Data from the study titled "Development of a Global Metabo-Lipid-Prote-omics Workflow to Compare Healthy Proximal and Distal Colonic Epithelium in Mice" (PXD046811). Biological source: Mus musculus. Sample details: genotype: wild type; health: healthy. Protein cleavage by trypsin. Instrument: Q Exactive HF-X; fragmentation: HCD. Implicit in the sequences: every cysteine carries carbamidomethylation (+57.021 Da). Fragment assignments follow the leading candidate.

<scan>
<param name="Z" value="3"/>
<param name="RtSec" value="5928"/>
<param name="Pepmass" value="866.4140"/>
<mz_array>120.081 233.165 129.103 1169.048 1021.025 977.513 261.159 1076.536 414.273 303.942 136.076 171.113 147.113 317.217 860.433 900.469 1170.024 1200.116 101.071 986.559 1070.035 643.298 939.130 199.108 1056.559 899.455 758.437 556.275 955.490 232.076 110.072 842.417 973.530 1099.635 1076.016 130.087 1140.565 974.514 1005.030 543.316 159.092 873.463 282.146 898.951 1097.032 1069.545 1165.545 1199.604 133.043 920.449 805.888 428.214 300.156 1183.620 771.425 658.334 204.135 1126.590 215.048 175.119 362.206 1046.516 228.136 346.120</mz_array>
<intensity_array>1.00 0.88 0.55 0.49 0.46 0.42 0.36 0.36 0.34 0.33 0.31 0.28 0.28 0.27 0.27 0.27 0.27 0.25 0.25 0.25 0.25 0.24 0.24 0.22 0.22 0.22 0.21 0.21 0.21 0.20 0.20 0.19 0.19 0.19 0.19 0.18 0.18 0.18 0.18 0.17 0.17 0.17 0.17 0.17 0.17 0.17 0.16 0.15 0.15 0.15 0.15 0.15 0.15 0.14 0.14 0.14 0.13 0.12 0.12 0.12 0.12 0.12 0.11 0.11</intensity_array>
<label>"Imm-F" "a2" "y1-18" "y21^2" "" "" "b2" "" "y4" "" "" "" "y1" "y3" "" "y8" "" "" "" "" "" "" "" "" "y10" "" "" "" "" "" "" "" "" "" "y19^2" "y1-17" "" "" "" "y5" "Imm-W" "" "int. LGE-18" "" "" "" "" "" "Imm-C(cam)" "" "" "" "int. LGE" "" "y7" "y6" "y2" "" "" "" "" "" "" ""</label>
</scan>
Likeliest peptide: FLGETDFAKGEWCGVELDEPLGK (prob. 99%)
Modified residues: only the fixed ones; Elemental formula: C117H173N27O38S; Calculated monoisotopic mass: 2596.2156 Da; Matched intensity: 41%; Bond coverage: 11 of 22; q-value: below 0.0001; From protein: CAP-Gly domain-containing linker protein 1 (Clip1, Q922J3); Organism: Mus musculus; Order not fixed by the main ion series: F1-L2, G3-E4, T5-C13, G14-V15